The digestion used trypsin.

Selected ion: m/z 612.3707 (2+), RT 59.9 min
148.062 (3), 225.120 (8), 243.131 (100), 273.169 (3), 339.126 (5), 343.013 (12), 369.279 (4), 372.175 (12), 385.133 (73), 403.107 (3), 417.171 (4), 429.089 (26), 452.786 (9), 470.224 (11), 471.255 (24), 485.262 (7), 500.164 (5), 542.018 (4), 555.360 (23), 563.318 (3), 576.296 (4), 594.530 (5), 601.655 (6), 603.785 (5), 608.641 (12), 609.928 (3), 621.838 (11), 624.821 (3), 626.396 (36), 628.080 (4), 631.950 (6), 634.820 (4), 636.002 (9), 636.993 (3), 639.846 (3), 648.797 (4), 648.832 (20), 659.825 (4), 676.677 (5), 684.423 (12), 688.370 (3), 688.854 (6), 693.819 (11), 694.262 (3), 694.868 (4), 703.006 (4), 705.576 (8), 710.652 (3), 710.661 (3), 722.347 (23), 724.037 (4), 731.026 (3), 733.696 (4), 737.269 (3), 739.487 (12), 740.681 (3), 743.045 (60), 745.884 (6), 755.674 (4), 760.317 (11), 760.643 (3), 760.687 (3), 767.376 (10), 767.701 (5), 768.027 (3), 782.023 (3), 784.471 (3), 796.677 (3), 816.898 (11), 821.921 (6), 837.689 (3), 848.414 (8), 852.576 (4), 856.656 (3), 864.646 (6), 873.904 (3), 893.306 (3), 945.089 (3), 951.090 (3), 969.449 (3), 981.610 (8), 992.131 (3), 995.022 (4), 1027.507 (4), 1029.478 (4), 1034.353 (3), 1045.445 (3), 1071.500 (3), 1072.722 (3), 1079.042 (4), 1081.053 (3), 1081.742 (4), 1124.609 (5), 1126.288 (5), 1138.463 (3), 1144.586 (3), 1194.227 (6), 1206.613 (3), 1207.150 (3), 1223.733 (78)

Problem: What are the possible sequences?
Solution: LEELIAPIVAR [99%]

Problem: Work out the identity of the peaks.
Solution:
b2	243.13
p	1223.73
y6	626.40
y5	555.36
b3	372.18
y7	739.49
b2-H2O	225.12
y9	981.61
b4	485.26
y8	852.58

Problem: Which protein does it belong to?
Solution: Chaperone protein DnaK (dnaK, A0A1N5UXW8), residues 281 to 291.

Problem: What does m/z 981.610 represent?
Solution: m/z 981.610 represents y9, namely the last 9 residues (ELIAPIVAR), charge 1+.

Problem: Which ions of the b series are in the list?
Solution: b2, b3 and b4.